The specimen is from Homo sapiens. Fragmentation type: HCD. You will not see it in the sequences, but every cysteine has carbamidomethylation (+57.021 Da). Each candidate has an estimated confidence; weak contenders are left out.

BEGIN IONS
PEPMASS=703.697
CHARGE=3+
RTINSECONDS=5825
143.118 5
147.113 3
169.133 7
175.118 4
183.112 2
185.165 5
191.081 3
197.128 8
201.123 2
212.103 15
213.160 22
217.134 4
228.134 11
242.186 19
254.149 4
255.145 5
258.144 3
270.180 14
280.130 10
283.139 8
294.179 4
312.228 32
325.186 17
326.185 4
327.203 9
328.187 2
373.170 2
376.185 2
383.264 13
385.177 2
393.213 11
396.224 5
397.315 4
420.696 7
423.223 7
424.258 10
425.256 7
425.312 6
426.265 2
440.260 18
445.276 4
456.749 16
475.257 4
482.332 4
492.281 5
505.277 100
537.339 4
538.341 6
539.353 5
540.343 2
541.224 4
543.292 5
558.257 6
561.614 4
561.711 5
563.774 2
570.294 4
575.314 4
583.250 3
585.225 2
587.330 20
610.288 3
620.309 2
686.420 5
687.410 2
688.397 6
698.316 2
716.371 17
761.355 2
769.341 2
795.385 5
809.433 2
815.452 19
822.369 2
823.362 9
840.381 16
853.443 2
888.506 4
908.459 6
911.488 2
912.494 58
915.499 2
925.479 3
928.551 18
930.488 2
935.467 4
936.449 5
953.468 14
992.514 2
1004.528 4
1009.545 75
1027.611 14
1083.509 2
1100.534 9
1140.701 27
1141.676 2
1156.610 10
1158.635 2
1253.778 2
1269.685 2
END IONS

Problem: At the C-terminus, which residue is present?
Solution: Arginine [R].

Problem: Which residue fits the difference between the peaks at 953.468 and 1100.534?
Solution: A difference of 147.066 is observed; it matches phenylalanine (F), residue mass 147.068.

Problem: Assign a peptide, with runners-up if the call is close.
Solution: {"SGIDANPNALFPPVEFPAPR": "near certain, 99%"}

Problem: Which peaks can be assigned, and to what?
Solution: 505.277 [y(9)^2] | 1009.545 [y(9)] | 912.494 [y(8)] | 587.330 [y(5)] | 440.260 [y(4)] | 716.371 [y(6)] | 840.381 [b(9)] | 456.749 [y(8)^2] | 212.103 [int. NP] | 953.468 [b(10)] | 1156.610 [y(10)] | 823.362 [b(9)-17] | 1100.534 [b(11)] | 283.139 [int. ANP] | 197.128 [int. PV] | 423.223 [int. PPVE] | 169.133 [int. PV-28] | 558.257 [b(6)] | 255.145 [y(2)-17] | 396.224 [int. PNAL] | 936.449 [b(10)-17] | 543.292 [int. PNALF] | 326.185 [y(3)-17] | 935.467 [b(10)-18] | 541.224 [b(6)-17] | 570.294 [int. PPVEF] | 175.118 [y(1)] | 294.179 [int. PPV] | 258.144 [b(3)] | 376.185 [int. VEF] | 1269.685 [y(11)] | 992.514 [y(9)-17] | 1083.509 [b(11)-17] | 769.341 [b(8)] | 373.170 [b(4)] | 822.369 [b(9)-18]

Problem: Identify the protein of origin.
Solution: Fatty acid synthase (FASN, P49327), residues 806 to 825.

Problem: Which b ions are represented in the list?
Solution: b3, b4, b6, b8, b9, b10 and b11.